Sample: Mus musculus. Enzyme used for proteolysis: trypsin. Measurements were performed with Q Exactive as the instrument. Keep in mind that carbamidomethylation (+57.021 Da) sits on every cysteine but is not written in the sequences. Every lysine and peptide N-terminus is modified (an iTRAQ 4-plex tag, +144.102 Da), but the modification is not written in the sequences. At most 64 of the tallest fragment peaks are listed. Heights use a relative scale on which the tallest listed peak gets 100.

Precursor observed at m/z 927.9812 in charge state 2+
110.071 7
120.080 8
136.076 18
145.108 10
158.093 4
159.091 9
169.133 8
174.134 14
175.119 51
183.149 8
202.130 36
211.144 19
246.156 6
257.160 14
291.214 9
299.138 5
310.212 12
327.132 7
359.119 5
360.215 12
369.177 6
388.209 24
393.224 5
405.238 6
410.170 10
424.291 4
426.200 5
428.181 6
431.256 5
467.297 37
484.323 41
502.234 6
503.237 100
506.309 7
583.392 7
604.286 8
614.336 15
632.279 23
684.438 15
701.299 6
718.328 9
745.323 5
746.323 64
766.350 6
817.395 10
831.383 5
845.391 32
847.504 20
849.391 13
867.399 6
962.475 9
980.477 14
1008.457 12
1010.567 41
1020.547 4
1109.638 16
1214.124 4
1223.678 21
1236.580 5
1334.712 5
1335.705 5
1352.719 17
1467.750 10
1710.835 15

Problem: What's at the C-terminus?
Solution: R, that is, arginine.

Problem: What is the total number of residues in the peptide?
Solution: 14 residues in total.

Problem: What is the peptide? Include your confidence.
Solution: GWDENVYYTVPLVR
Match confidence: confident, 99%

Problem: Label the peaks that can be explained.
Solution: 175.119 y(1)+; 484.323 y(4)+; 583.392 y(5)+; 684.438 y(6)+; 847.504 y(7)+; 1010.567 y(8)+; 1109.638 y(9)+; 1223.678 y(10)+; 1352.719 y(11)+; 1467.750 y(12)+; 202.130 b(1)+; 388.209 b(2)+; 503.237 b(3)+; 632.279 b(4)+; 746.323 b(5)+; 845.391 b(6)+; 1008.457 b(7)+; 158.093 y(1)-NH3+; 257.160 y(2)-NH3+; 467.297 y(4)-NH3+; 1334.712 y(11)-H2O+; 1335.705 y(11)-NH3+; 174.134 a(1)+; 360.215 a(2)+; 604.286 a(4)+; 718.328 a(5)+; 817.395 a(6)+; 183.149 internal-PL-CO; 211.144 internal-PL; 299.138 internal-YY-CO; 310.212 internal-VPL; 327.132 internal-YY; 359.119 internal-DEN; 410.170 internal-YYT-H2O; 426.200 internal-VYY; 428.181 internal-YYT; 136.076 immonium Y; 159.091 immonium W; 145.108 intact tag

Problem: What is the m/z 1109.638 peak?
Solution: m/z 1109.638: y(9)+, the last 9 residues (VYYTVPLVR), charge 1+.